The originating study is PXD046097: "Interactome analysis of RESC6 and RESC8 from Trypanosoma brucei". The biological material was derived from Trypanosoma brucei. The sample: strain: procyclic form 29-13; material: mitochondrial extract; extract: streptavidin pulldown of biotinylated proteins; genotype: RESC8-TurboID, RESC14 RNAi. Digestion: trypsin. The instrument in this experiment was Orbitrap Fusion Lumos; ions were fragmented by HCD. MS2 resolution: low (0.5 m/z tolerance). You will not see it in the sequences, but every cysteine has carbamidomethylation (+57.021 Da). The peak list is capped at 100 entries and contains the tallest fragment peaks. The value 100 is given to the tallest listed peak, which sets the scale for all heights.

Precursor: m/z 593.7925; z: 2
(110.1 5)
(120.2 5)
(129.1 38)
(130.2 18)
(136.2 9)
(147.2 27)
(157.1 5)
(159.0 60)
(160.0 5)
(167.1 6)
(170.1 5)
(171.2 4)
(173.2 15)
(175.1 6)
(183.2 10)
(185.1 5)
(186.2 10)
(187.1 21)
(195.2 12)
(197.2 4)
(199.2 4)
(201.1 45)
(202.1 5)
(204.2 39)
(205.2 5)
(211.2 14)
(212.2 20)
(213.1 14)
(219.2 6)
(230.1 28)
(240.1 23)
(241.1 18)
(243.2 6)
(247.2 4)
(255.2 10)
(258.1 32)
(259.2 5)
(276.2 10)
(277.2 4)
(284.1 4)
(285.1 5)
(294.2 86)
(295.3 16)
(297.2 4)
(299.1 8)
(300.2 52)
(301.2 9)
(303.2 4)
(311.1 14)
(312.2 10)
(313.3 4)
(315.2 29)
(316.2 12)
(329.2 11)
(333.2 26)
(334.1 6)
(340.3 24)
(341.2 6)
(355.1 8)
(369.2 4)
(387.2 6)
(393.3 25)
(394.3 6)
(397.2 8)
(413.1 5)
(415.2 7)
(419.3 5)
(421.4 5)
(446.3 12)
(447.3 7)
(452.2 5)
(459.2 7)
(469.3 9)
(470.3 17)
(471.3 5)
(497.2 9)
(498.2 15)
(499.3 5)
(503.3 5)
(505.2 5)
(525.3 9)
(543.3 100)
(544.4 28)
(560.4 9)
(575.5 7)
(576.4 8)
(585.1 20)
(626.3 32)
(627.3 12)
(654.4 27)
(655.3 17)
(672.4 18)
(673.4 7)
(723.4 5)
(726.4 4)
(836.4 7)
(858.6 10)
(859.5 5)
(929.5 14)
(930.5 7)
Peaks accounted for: [(129.1, "y1-H2O"), (147.2, "y1"), (159.0, "imm. W"), (186.2, "y2-H2O"), (187.1, "y2-NH3"), (204.2, "y2"), (230.1, "a2"), (240.1, "b2-H2O"), (258.1, "b2"), (311.1, "b3-H2O"), (315.2, "y3-H2O"), (329.2, "b3"), (333.2, "y3"), (446.3, "y4"), (497.2, "b4-H2O"), (498.2, "b4-NH3"), (499.3, "b4-NH3 M+1"), (525.3, "y5-H2O"), (543.3, "y5"), (544.4, "y5 M+1"), (585.1, "precursor-H2O++"), (626.3, "b5-H2O"), (654.4, "y6-H2O"), (672.4, "y6"), (673.4, "y6 M+1"), (723.4, "b6-H2O"), (836.4, "b7-H2O"), (858.6, "y7"), (859.5, "y7 M+1"), (929.5, "y8"), (930.5, "y8 M+1")]
Call: QEAWEPLEGK - almost certain, 99%
PTMs: none
Formula: C53H79N13O18
Theoretical neutral mass: 1185.5666 Da
Precursor mass error: +3.2 ppm
Species: Trypanosoma brucei
Observed mass: 1185.570 Da
Residues the ladder does not order: Q1-E2